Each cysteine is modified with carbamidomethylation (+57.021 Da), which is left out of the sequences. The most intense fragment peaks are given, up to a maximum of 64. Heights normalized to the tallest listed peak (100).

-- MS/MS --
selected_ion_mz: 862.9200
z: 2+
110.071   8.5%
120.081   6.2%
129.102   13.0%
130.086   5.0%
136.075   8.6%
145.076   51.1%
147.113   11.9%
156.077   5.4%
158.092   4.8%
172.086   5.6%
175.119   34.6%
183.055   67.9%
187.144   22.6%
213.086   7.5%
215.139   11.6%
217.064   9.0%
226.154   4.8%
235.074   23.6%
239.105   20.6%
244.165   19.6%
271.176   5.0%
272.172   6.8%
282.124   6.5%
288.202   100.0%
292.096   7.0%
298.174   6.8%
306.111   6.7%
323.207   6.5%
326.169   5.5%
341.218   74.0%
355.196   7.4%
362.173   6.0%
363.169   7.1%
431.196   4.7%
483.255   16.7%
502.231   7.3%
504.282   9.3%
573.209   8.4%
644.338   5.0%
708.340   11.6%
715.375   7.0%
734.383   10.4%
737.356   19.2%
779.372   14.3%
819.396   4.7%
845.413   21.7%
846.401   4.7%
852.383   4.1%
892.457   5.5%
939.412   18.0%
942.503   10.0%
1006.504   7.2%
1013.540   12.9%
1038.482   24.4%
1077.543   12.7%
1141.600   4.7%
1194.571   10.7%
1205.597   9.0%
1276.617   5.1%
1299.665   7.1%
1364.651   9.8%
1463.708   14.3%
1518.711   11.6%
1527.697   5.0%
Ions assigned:
y1	147.11
y2	244.17
y3	341.22
y4	504.28
y6	708.34
y7	779.37
y8	892.46
y9	1006.50
y10	1077.54
y11	1205.60
y12	1276.62
b2	215.14
b3	362.17
y1-H2O	129.10
y1-NH3	130.09
y2-H2O	226.15
y3-H2O	323.21
y6-CH4SO	644.34
y7-CH4SO	715.38
y9-CH4SO	942.50
y10-CH4SO	1013.54
y11-CH4SO	1141.60
y13-CH4SO	1299.67
b3-CH4SO	298.17
b4-H2O	431.20
b5-H2O	502.23
a2	187.14
internal M[Oxidation]SA	306.11
imm(Y)	136.08
Peptide: TLM[Oxidation]SAQANLAGM[Oxidation]YPPK
Est. probability: 0.99
Alternative assignments: n/a
Modified residues: oxidation on M3 and oxidation on M12
Elemental formula: C74H121N19O24S2
Monoisotopic mass: 1723.8273 Da
Precursor error: -1.1 ppm
Matched intensity: 37%
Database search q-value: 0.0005

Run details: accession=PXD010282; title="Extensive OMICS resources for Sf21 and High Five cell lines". Species in the dataset: Spodoptera frugiperda and Trichoplusia ni. Sample conditions: strain: Sf21; material: cells; extract: tryptic peptides, high pH reversed-phase prefractionated; method: MaxQuant Andromeda peak list, HCD FTMS. Digestion: trypsin. Fragments with a clear isotope pattern were recalculated as singly charged ions.